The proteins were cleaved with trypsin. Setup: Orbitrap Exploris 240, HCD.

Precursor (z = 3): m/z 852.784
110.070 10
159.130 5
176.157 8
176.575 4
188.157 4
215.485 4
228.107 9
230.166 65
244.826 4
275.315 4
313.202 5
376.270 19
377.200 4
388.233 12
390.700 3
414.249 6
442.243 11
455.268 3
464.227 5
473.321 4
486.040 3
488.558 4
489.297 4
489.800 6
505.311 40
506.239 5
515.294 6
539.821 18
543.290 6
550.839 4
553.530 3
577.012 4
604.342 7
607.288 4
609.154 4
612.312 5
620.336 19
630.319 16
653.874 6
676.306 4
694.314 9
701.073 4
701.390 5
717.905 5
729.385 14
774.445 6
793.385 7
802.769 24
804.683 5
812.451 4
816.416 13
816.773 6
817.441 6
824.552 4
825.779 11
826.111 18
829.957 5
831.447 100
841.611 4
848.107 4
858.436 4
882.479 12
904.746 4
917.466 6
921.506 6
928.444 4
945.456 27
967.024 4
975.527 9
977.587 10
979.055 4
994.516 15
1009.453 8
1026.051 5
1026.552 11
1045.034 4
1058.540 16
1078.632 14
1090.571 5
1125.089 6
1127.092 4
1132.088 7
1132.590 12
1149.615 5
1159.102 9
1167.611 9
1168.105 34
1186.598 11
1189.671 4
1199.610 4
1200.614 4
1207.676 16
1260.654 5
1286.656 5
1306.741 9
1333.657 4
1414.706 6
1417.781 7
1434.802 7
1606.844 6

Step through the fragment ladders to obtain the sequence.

For the precursor at m/z 852.784 in charge state 3+, the neutral mass is 2555.330 Da.

y ladder, read from the C-terminal end, beginning with water plus a proton (19.018):
y1 376.270: +357.252 = K(+229.16)
y2 505.311: +129.041 = E
y3 620.336: +115.025 = D
y4 977.587: +357.251 = K(+229.16)
y5 1078.632: +101.045 = T
y6 1207.676: +129.044 = E
y7 1306.741: +99.065 = V
y8 1434.802: +128.061 = Q
The last y ion falls 1121.54 short of MH+, which corresponds to an unassigned stretch

b series, read from the N-terminus, starting from a proton (1.007):
b1 377.200: +376.193 = M(+15.99) with the terminal +229.16
b2 506.239: +129.039 = E
b3 607.288: +101.049 = T
b4 694.314: +87.026 = S
b5 793.385: +99.071 = V
b7 1009.453: +216.068 = a gap that may be D + T, or E + S (this step gives no order)

Joining the ladders at b 1009.453 and y 1434.802: 113.09 = L/I

Partial sequence: (tmt)-M(ox)ETSV[216.068]LQVETK(tmt)DEK(tmt). Each L may be isoleucine.

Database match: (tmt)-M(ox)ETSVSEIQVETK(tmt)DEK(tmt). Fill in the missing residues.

SE weighs 216.075, for the gap of 216.068.
The whole peptide comes to 2555.361 Da, against 2555.330 measured.

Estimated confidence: high
Ion assignments: 831.447 parent-64^3 | 230.166 cleaved tag | 505.311 y2 | 945.456 b7-64 | 620.336 y3 | 376.270 y1 | 539.821 y5^2 | 630.319 b4-64 | 1207.676 y6 | 1058.540 b8-64 | 729.385 b5-64 | 1078.632 y5 | 816.416 b6-64 | 882.479 y11^2 | 442.243 b2-64 | 1026.552 y14^2 iso1 | 1186.598 b9-64 | 977.587 y4 | 1306.741 y7 | 975.527 y13^2 | 694.314 b4 | 1009.453 b7 | 1417.781 y8-17 | 604.342 y6^2 | 793.385 b5 | 1434.802 y8 | 1414.706 b11-64 | 543.290 b3-64 | 653.874 y7^2 | 774.445 y9^2 | 1090.571 y15^2 | 717.905 y8^2 | 1026.051 y14^2 | 506.239 b2 | 829.957 y10-18^2 | 607.288 b3 | 676.306 b4-18 | 1189.671 y6-18 | 377.200 b1 | 967.024 y13-17^2 | 489.297 y4^2